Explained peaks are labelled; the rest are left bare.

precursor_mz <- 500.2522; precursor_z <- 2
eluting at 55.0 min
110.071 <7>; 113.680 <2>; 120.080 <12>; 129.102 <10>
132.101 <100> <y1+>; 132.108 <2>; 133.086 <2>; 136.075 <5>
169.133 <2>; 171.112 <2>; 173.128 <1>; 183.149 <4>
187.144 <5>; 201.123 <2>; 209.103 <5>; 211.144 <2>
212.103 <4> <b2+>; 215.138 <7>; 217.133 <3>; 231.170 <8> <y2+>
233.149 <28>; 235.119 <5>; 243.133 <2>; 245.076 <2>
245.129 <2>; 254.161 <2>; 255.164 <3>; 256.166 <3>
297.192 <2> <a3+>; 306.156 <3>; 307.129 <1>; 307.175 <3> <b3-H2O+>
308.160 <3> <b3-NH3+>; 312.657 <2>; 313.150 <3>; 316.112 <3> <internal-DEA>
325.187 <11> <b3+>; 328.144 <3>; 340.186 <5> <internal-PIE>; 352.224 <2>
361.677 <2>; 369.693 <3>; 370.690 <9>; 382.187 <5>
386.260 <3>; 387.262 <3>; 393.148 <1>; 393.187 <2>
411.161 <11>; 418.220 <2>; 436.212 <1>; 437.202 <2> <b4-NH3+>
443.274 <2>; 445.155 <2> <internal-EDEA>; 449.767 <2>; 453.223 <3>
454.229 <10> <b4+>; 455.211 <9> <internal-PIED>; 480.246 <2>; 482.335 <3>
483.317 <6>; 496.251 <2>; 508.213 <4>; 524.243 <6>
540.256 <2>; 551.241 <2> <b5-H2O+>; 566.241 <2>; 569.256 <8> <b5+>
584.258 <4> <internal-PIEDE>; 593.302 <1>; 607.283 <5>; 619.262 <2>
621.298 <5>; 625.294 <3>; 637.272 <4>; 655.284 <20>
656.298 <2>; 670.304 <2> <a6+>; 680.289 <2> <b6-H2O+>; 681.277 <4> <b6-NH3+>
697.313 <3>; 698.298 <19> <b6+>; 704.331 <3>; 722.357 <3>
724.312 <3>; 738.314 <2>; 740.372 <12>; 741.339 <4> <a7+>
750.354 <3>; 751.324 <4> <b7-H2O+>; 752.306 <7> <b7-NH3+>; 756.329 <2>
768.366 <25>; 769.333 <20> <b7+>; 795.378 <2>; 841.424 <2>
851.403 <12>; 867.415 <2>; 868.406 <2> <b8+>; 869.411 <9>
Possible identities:
* NPIEDEAVI | confident
PTMs: none | Molecular formula: C43H70N10O17 | Intensity explained: 42% | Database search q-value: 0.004 | Protein's organism: Homo sapiens

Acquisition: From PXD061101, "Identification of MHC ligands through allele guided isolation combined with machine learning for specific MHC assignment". The sample was obtained from Homo sapiens. Conditions of this sample: strain: LP-1; material: cell line MHC class I immunopeptides; extract: sequential acetonitrile elution (mix). The workflow contained no protease digestion step. Instrument: Q Exactive, HCD.